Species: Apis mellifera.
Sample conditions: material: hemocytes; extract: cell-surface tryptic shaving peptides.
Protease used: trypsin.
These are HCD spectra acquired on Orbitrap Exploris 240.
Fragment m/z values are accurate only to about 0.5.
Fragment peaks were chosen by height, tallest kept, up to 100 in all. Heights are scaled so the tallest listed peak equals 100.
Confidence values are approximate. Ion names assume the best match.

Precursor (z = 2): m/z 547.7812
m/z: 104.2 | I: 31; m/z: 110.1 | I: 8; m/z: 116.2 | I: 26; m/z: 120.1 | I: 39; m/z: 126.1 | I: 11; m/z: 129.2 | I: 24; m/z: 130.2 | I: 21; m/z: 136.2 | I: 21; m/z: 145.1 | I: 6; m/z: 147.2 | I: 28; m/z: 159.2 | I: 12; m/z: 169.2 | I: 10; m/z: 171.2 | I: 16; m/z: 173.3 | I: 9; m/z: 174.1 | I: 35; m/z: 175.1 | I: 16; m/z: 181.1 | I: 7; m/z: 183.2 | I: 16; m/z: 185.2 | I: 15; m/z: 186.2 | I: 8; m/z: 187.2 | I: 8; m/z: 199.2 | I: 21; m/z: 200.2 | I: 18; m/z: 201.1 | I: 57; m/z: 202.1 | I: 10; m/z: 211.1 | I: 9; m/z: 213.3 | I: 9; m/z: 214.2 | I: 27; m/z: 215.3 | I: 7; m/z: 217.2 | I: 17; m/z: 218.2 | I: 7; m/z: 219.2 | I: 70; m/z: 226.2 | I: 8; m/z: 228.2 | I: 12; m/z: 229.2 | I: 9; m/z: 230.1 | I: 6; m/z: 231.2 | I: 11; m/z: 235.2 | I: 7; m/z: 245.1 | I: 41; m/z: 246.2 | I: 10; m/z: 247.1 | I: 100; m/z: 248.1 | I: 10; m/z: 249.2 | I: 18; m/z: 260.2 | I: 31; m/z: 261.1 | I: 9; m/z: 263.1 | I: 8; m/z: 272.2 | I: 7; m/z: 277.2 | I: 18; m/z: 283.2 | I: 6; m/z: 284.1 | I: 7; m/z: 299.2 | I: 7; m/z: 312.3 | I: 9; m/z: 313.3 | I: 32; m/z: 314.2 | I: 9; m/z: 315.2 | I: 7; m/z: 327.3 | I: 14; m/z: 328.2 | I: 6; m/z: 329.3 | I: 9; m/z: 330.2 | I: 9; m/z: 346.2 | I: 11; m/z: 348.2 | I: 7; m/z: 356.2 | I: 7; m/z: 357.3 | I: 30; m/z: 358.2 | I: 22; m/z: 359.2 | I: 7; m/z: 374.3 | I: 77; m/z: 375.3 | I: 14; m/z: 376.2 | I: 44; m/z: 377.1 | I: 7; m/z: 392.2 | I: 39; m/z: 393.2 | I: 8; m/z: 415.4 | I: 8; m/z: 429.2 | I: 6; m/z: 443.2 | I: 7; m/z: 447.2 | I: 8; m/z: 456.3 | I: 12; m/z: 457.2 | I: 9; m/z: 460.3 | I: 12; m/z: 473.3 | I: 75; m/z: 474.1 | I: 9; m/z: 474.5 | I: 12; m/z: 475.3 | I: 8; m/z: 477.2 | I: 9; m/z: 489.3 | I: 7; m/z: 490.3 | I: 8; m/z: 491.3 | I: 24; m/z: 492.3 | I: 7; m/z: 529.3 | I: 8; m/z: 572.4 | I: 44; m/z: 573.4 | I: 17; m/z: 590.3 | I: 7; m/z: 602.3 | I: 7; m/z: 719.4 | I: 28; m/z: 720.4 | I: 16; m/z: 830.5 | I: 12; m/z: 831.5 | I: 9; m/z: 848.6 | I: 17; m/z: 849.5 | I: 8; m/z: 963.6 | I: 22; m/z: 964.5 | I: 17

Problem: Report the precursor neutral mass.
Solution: Subtract 1.00728 from the m/z and multiply the result by 2: 1093.548 Da.

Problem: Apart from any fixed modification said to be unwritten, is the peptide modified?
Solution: Negative.

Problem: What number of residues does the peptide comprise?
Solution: 9 residues.

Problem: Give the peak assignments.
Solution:
- Imm-F, 120.1
- y1-H2O, 129.2
- y1, 147.2
- a2, 219.2
- b2, 247.1
- y2, 260.2
- a3, 348.2
- y3-H2O, 356.2
- y3-NH3, 357.3
- y3, 374.3
- y3 13C, 375.3
- b3, 376.2
- b3 13C, 377.1
- y4, 473.3
- y4 13C, 474.1
- y5, 572.4
- y5 13C, 573.4
- y6, 719.4
- y6 13C, 720.4
- y7-H2O, 830.5
- y7, 848.6
- y7 13C, 849.5
- y8, 963.6
- y8 13C, 964.5

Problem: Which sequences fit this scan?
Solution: MDEFVVNLK (prob. 99%)

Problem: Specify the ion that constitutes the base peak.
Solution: m/z 247.1 is due to b2, that is, the first 2 residues (MD), charge 1+.

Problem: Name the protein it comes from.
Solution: Hexamerin 70b (Hex70b, Q6J4Q1), residues 541 to 549.